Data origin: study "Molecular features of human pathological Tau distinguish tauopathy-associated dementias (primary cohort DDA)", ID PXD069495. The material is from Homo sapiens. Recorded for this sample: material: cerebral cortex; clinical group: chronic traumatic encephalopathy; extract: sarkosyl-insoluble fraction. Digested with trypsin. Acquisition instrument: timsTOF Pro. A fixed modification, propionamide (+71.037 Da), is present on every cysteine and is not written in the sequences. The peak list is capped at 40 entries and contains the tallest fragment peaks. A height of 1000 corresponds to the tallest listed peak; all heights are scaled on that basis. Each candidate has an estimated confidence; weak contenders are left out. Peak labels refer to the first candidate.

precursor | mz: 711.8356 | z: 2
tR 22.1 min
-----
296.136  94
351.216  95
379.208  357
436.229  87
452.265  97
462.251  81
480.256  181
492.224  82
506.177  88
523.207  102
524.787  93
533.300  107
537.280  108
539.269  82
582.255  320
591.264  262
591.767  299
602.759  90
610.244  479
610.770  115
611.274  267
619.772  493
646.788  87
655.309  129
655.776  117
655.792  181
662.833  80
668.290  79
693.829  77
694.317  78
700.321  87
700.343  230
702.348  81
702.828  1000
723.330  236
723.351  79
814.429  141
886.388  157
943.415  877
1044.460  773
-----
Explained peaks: 296.136 = GHT internal, 351.216 = a4, 379.208 = b4, 452.265 = a5, 462.251 = b5-H2O, 480.256 = b5, 506.177 = y3-NH3, 523.207 = y3, 537.280 = b6, 582.255 = y9-H2O++, 591.264 = y9++, 591.767 = y9++ isotope, 610.244 = y4, 610.770 = y10-H2O++, 619.772 = y10++, 646.788 = y11-NH3++, 700.343 = b7, 702.828 = parent-H2O++, 723.330 = y5, 886.388 = y6, 943.415 = y7, 1044.460 = y8
Possible identities:
#1 LAGHTGYLSCCR | 99%
Elemental formula: C59H95N19O18S2 | Theoretical neutral mass: 1421.6544 Da | Precursor mass error: +1.6 ppm | Intensity explained: 77% | Bonds covered: 8 of 11 | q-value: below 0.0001 | Species: Homo sapiens | Cleavage: one end was not made by the enzyme | Order not fixed by the main ion series: L1-A2, C10-R12